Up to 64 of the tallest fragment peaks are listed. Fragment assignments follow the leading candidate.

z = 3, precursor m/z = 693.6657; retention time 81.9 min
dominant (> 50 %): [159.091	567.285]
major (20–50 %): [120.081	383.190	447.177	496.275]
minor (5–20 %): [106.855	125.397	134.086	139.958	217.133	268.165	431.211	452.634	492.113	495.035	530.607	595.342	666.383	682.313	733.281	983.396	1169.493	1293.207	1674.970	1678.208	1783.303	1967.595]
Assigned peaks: 567.285 is y5 | 682.313 is y6 +D | 983.396 is y9 +DDA | 1169.493 is y10 +W | 383.190 is b4 | 496.275 is b5 +L | 595.342 is b6 +V | 666.383 is b7 +A | 268.165 is int. PVA | 120.081 is immonium F | 159.091 is immonium W
Shortlist:
  DPVALVAPFWDDADFSTGR (probable, 90%)
Monoisotopic mass: 2077.9745 Da
Error: +0.4 ppm
Matched intensity: 62%
Bond coverage: 8 of 18
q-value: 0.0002
From protein: Mucin-4 (MUC4, Q99102)
Position in protein: 4390-4408
Species: Homo sapiens
Observed mass: 2077.975 Da

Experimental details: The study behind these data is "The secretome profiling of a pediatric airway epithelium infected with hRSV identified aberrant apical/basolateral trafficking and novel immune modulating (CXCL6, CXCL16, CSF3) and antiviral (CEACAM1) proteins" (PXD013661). The sample was taken from Homo sapiens. The sample: material: well-differentiated pediatric bronchial epithelial cell culture secretome; time: 96 hours post-infection. The peptides come from proteins digested with trypsin. Fragmentation was carried out by HCD, with Q Exactive as the instrument.